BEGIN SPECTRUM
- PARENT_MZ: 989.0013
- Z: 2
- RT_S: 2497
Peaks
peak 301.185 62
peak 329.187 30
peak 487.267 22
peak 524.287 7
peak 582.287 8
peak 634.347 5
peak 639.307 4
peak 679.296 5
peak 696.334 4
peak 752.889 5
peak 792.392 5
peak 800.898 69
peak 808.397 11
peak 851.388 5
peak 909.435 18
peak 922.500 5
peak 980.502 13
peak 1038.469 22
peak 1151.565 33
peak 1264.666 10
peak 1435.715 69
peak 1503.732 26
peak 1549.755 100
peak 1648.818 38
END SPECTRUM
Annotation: 1549.755 y14, 1435.715 y13, 301.185 y3, 1648.818 y15, 1151.565 y9, 329.187 b3, 1038.469 y8, 487.267 y4, 909.435 y7, 980.502 precursor-NH3^2+, 808.397 y6, 1264.666 y10, 582.287 b6-NH3, 524.287 b5-H2O, 922.500 b10-NH3, 634.347 y5, 696.334 b8-NH3, 639.307 b7-NH3
Best candidate: QSLVNGGGIIETC(pam)FWPGK
Chance of being right: 90%
Mods: propionamide on C13; Formula: C89H137N23O26S; Intensity explained: 80%; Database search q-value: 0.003; Precursor neutral mass: 1975.988 Da; Order not fixed by the main ion series: Q1-L3, P16-K18

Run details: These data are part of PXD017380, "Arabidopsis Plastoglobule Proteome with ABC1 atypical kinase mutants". The analysed material came from Arabidopsis thaliana. The study asks how loss of ABC1 atypical kinases changes the protein composition of chloroplast plastoglobules and thylakoids in Arabidopsis. Wild type and null mutants abc1k1, abc1k3 and abc1k6 were grown on soil, and plastoglobule and thylakoid proteins were separated on two gels (biological replicates). Each lane was cut into gel slices and analysed by label-free LC-MS/MS. Recorded for this sample: strain: Col-0; time: 2.5 weeks growth; medium: soil, 16 hour photoperiod. Digested with trypsin. Instrument: Q Exactive.